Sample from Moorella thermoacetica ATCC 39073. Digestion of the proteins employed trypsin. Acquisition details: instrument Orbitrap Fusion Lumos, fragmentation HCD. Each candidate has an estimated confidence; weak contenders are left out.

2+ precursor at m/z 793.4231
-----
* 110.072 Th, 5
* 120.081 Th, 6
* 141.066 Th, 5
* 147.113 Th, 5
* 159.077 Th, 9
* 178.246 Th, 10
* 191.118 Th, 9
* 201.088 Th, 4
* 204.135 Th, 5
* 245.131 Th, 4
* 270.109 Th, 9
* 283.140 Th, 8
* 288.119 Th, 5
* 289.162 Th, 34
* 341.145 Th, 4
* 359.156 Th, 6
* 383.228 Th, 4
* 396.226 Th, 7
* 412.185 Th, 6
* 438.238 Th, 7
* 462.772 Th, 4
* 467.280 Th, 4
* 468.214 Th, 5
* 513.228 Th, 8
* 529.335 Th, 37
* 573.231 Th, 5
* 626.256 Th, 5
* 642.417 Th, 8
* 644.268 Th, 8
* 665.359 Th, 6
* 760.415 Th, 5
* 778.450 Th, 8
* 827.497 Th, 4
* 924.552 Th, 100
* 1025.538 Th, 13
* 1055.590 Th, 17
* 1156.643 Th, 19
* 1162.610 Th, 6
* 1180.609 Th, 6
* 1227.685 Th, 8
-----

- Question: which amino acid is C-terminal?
  Lysine, K.

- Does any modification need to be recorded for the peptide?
  No reportable modification.

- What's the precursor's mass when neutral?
  The calculation (m/z − 1.00728) × 2 returns 1584.832 Da.

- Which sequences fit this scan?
  GTEAATMPGQLPTAIK
Reliability: 0.90
Close rivals: none in contention

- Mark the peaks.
  141.07 -> b2-H2O, 147.11 -> y1, 159.08 -> b2, 201.09 -> EA internal, 270.11 -> b3-H2O, 283.14 -> PGQ internal, 288.12 -> b3, 341.15 -> b4-H2O, 359.16 -> b4, 383.23 -> LPTA internal, 396.23 -> PGQL internal, 412.19 -> b5-H2O, 513.23 -> b6-H2O, 529.34 -> y5, 642.42 -> y6, 644.27 -> b7-H2O, 827.50 -> y8, 924.55 -> y9, 1055.59 -> y10, 1156.64 -> y11, 1227.69 -> y12

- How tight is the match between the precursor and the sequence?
  Referenced to the computed m/z of 793.4163, the error is +8.5 ppm.

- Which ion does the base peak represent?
  The annotation at m/z 924.552 is y9, which stands for the last 9 residues (PGQLPTAIK), charge 1+.

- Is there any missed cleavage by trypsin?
  None were missed.